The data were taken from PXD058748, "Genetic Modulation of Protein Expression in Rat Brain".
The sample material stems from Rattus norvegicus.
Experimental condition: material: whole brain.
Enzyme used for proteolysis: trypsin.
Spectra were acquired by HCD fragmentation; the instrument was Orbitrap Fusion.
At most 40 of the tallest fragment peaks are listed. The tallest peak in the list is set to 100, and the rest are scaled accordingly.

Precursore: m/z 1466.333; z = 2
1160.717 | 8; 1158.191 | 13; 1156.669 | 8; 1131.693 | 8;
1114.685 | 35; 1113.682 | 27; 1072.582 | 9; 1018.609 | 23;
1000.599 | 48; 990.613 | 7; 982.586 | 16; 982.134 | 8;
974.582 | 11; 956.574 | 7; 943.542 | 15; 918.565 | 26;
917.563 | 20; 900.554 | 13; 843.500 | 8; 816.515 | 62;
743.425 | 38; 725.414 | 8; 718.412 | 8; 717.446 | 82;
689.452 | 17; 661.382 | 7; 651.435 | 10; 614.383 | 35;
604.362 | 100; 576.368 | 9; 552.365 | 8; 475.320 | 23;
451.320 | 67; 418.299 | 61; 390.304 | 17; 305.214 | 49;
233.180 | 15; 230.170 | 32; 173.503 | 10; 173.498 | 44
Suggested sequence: [TMTpro]-LGEIVTTIPTIGFNVETVEYK[TMTpro]
Chance of being right: 99%
Also possible: nothing close
PTMs: a TMTpro tag on the N-terminus and a TMTpro tag on K21 | Formula: C123[13C]14H221N25[15N]4O40 | Theoretical neutral mass: 2930.6502 Da | Matched intensity: 75% | Bond coverage: 13 of 20 | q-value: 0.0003 | Neutral mass: 2930.651 Da | Order not shown by the fragments: P9-V15, T17-V18
Peaks accounted for: 305.214 is cleaved tag, 390.304 is a1, 418.299 is b1, 451.320 is y1, 475.320 is b2, 576.368 is a3, 604.362 is b3, 614.383 is y2, 689.452 is a4, 717.446 is b4, 725.414 is y3-18, 743.425 is y3, 816.515 is b5, 917.563 is b6, 943.542 is y5, 990.613 is a7, 1000.599 is b7-18, 1018.609 is b7, 1072.582 is y6, 1113.682 is b8-18, 1114.685 is b8-18 13C, 1131.693 is b8